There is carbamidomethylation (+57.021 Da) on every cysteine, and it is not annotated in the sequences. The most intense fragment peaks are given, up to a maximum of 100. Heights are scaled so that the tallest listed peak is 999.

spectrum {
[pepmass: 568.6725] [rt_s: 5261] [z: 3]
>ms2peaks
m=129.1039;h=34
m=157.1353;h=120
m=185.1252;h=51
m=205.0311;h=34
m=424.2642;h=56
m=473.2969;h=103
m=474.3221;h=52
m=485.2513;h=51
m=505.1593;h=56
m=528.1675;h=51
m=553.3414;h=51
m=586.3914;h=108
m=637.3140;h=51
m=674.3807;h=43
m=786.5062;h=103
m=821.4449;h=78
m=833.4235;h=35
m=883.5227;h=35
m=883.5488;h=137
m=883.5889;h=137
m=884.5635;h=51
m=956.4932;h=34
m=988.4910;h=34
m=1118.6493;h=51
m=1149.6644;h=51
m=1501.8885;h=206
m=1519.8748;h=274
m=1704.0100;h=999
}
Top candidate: AIELKHEPSLIAALAK (0.90)
Mods: none; Chemical formula: C78H134N20O22; Theoretical neutral mass: 1702.9982 Da; Backbone bonds with an ion: 6 of 15; From protein: BRO1 domain and CAAX motif containing (D915_006907, A0A4E0R3D7)
Fragment ions: y(5) (473.2969), y(6) (586.3914), y(8) (786.5062), y(9) (883.5488), y(11) (1149.6644), y(14) (1519.8748), b(2) (185.1252), b(7) (821.4449), y(14)-H2O (1501.8885), b(9)-NH3 (988.4910), a(2) (157.1353)

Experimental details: Taxonomy: Fasciola hepatica. Conditions of this sample: material: extracellular vesicles from excretory-secretory products; time: adult stage, 5 h culture; extract: gravity flow dialysis isolation. Proteolytic enzyme: trypsin.